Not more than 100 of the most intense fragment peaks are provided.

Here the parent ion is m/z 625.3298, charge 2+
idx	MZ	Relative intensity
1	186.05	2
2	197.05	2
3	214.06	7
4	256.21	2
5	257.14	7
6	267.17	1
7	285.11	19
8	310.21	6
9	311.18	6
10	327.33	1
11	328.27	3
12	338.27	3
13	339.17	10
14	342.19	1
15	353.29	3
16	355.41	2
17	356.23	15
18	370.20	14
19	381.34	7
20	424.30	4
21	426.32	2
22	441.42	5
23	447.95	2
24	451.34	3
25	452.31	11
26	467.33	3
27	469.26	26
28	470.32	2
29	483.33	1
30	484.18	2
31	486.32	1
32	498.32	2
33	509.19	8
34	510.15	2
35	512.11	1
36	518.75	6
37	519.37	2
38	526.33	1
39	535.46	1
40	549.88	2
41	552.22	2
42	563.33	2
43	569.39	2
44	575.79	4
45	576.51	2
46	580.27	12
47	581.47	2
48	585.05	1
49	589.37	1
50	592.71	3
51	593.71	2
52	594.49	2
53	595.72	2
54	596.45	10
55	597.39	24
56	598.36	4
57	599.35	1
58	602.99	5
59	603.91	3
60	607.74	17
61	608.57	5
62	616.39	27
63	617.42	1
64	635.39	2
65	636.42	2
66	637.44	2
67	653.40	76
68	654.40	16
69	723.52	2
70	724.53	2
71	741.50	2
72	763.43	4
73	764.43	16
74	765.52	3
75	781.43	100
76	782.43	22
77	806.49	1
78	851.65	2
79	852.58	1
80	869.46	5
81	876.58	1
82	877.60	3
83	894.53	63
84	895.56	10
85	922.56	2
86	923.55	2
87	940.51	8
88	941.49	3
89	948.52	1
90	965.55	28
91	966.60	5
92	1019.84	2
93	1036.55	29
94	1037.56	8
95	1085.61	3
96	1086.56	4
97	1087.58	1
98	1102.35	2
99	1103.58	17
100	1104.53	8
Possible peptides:
  VNAAIQGSQAYK (99%)
PTMs: none
Molecular formula: C54H88N16O18
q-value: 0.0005
Precursor neutral mass: 1248.645 Da
Stretches of unproven order: none
Ion assignments:
781.43	y7
653.40	y6
894.53	y8
1036.55	y10
965.55	y9
616.39	precursor-H2O++
469.26	b5
597.39	b6
782.43	y7 isotope
285.11	b3
1103.58	b11
654.40	b7
764.43	y7-NH3
356.23	b4
580.27	b6-NH3
452.31	b5-NH3
339.17	b4-NH3
596.45	y5
895.56	y8 isotope
509.19	y4
940.51	b10
1104.53	b11 isotope
1037.56	y10 isotope
381.34	y3
214.06	b2
257.14	a3
310.21	y2
869.46	b9
966.60	y9 isotope
441.42	a5
763.43	y7-H2O
1086.56	b11-NH3
575.79	y11++
598.36	b6 isotope
765.52	y7-NH3 isotope
451.34	b5-H2O
328.27	a4
1085.61	b11-H2O
941.49	b10 isotope
338.27	b4-H2O
741.50	b8
637.44	b7-NH3
581.47	b6-NH3 isotope
569.39	a6
447.95	y8++
470.32	b5 isotope
510.15	y4 isotope
1087.58	b11-NH3 isotope

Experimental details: Enzyme used for proteolysis: trypsin. Acquisition: CID on LTQ Orbitrap Velos. Fragment masses are of low resolution, good to about 0.5 m/z.